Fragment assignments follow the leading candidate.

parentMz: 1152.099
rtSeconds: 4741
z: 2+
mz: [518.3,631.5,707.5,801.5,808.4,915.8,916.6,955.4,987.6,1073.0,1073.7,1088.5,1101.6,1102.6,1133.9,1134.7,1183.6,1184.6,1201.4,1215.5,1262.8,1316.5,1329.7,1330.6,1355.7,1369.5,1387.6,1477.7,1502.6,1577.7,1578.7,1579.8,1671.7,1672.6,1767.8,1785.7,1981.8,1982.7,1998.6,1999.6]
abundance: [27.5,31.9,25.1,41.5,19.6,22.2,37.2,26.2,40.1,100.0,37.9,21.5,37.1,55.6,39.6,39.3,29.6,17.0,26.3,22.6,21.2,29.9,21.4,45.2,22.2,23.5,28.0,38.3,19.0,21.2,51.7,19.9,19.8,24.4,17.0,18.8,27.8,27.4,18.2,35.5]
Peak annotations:
- y5, 518.3
- y6, 631.5
- y8, 801.5
- y9, 916.6
- y10, 987.6
- y11, 1102.6
- y12, 1215.5
- y13, 1330.6
- y14, 1477.7
- y15, 1578.7
- y20^2+, 1073.0
- b10, 1088.5
- b11, 1201.4
- b12, 1316.5
- b13, 1387.6
- b14, 1502.6
- b16, 1672.6
- b17, 1785.7
- b7-18, 707.5
- b8-18, 808.4
- b9-18, 955.4
- b11-18, 1183.6
- b13-18, 1369.5
- b17-18, 1767.8
- b19-17, 1981.8
- y15 isotope, 1579.8
- b19-17 isotope, 1982.7
Peptide call: GTPQIEVTFDIDAN(deam)GILNVSAK - 90%
Modifications: deamidation on N14 | Matched intensity: 71% | Backbone bonds with an ion: 11 of 21 | Neutral mass: 2302.183 Da | Stretches of unproven order: G1-T2, P3-V7, G15-I16, N18-K22

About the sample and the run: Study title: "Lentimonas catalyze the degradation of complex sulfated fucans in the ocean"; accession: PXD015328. The study examines how the marine verrucomicrobium Lentimonas sp. CC4 degrades complex sulfated fucans from brown algae using a large plasmid carrying many glycoside hydrolases and sulfatases. Proteomes were compared across cultures grown in minimal medium on different carbon sources (iota-carrageenan, galactose, fucose, and sulfated fucans from two algae), in triplicate. The sample: organism: Lentimonas sp; material: cells; extract: soluble proteins, in-gel tryptic digest. The enzyme used for digestion was trypsin. Note that the data were acquired on LTQ Orbitrap with CID fragmentation. MS2 resolution: low (0.5 m/z tolerance).